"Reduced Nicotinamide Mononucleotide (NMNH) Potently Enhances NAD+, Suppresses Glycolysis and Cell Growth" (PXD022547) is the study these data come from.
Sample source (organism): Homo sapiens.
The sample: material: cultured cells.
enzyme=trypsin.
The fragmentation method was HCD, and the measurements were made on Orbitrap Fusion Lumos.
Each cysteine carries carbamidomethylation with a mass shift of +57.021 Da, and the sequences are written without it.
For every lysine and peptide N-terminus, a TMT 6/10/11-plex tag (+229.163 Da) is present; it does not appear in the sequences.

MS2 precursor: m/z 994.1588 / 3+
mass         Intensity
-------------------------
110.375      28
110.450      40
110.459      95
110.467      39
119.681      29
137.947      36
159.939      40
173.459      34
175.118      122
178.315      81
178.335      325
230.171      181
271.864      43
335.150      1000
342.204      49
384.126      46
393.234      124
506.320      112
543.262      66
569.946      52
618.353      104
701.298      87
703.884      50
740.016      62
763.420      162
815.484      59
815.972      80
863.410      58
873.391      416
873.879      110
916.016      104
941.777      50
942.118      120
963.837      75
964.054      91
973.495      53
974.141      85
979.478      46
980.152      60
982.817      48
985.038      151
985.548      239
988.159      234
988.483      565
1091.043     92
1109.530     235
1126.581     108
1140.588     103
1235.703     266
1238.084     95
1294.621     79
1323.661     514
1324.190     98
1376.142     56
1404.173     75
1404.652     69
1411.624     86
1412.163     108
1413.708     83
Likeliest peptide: YLAADKDGNVTCEREVPGPDCR - 90%
PTMs: only the fixed ones
Chemical formula: C119[13C]8H204N34[15N]2O42S2
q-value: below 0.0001
Neutral mass: 2979.455 Da
Marked peaks: 175.118 -> y1; 230.171 -> cleaved tag; 335.150 -> y2; 393.234 -> b1; 506.320 -> b2; 543.262 -> y9++; 618.353 -> b7++; 701.298 -> y6; 703.884 -> b9++; 763.420 -> b5; 873.391 -> y15++; 988.159 -> precursor-H2O+++; 988.483 -> precursor-NH3+++; 1091.043 -> b15++; 1109.530 -> y17++; 1140.588 -> b16++; 1235.703 -> b7; 1238.084 -> y20++; 1294.621 -> y21++; 1323.661 -> b20++